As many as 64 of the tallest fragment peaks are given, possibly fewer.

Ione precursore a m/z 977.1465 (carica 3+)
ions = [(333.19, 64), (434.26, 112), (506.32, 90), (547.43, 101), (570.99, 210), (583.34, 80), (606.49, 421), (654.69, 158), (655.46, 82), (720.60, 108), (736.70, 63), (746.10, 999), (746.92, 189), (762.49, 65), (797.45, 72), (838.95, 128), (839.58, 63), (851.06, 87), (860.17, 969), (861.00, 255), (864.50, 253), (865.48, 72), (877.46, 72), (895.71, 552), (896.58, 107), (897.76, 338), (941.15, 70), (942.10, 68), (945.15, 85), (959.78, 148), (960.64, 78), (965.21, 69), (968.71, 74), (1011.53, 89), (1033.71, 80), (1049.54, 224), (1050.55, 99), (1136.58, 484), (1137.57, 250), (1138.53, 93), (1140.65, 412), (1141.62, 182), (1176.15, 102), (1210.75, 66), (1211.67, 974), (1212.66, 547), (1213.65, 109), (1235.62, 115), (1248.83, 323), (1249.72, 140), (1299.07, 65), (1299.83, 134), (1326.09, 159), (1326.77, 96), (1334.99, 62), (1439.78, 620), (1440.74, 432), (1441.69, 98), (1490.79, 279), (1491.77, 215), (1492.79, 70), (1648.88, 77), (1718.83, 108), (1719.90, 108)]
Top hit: [TMTpro]-VTTEEFEAPMPSAVSGDDSQLTASR
Estimated confidence: 0.99
Modified residues: a TMTpro tag on the N-terminus
Calculated monoisotopic mass: 2928.3983 Da
Precursor error: +6.6 ppm
Cleavages seen: 15 of 24
Protein: Biorientation of chromosomes in cell division protein 1-like 1 (BOD1L1, Q8NFC6)
Observed mass: 2928.418 Da
Order taken from the database: V1-T3, P9-M10, P11-A13, G16-D17, S19-Q20, S24-R25
Explained peaks: y(3) = 333.19, y(4) = 434.26, b(6)^2+ = 506.32, y(5) = 547.43, b(7)^2+ = 570.99, b(3) = 606.49, b(10)^2+ = 720.60, y(15)^2+ = 746.10, y(7) = 762.49, b(13)-H2O^2+ = 838.95, y(17)-H2O^2+ = 851.06, y(17)^2+ = 860.17, b(5) = 864.50, b(5) iso1 = 865.48, y(8) = 877.46, y(18)^2+ = 895.71, b(14)^2+ = 897.76, b(15)^2+ = 941.15, b(6) = 1011.53, y(20)^2+ = 1033.71, y(10) = 1049.54, y(10) iso1 = 1050.55, y(11) = 1136.58, y(11) iso1 = 1137.57, b(7) = 1140.65, b(7) iso1 = 1141.62, b(8) = 1211.67, b(8) iso1 = 1212.66, y(12) = 1235.62, b(21)^2+ = 1248.83, b(22)^2+ = 1299.07, b(23)^2+ = 1334.99, b(10) = 1439.78, b(10) iso1 = 1440.74, y(15) = 1490.79, y(15) iso1 = 1491.77, y(17) = 1718.83, y(17) iso1 = 1719.90

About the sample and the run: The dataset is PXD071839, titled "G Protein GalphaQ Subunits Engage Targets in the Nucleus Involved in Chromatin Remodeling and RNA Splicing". The sample comes from Homo sapiens. Sample details: strain: HEK293A; material: cells; extract: streptavidin pulldown of biotinylated proteins; multiplexed conditions: Galphaq(Q209L)-TurboID, Galphaq(wild type)-TurboID, TurboID-CaaX control. Cleavage enzyme: trypsin. The spectra come from Orbitrap Fusion, and fragmentation was by CID. Expect fragment mass errors of up to 0.5 m/z.